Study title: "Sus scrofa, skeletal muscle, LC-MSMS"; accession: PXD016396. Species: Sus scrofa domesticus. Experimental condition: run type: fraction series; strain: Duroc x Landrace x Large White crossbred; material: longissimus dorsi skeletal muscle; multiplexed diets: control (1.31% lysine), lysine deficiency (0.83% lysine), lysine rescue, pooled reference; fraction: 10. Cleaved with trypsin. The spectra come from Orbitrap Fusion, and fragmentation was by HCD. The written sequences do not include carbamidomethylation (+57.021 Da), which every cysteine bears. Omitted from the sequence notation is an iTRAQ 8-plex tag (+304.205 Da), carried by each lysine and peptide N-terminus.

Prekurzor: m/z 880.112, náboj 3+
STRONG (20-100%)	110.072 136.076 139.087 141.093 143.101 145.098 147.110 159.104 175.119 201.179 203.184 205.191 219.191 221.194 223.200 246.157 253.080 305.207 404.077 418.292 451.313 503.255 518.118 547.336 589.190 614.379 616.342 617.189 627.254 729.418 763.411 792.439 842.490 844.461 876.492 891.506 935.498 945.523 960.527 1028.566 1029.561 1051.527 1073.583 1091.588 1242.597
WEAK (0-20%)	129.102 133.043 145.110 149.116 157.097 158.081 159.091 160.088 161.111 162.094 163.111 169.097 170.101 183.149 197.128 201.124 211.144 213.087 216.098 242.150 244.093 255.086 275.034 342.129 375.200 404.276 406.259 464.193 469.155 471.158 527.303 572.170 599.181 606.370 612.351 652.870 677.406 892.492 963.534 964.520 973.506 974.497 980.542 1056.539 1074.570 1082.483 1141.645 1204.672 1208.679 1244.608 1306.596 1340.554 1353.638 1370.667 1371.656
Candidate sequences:
#1 LETDISQIQGEM(+15.99)EDIIQEAR (99%)
Mods: oxidation on M12 | Chemical formula: C103[13C]7H184N29[15N]O42S | Explained intensity: 27% | Bonds covered: 16 of 19 | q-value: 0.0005 | Precursor neutral mass: 2637.314 Da
Assignments: b4 at 763.411, b1 at 418.292, y1 at 175.119, y6 at 729.418, b7 at 1091.588, y5 at 616.342, b2 at 547.336, y11-CH4SO at 1242.597, b5 at 876.492, y2 at 246.157, y4 at 503.255, y7 at 844.461, b6-H2O at 945.523, b7-H2O at 1073.583, b7-NH3 at 1074.570, y8 at 973.506, y9-CH4SO at 1056.539, b6 at 963.534, y11 at 1306.596, y3 at 375.200, b8 at 1204.672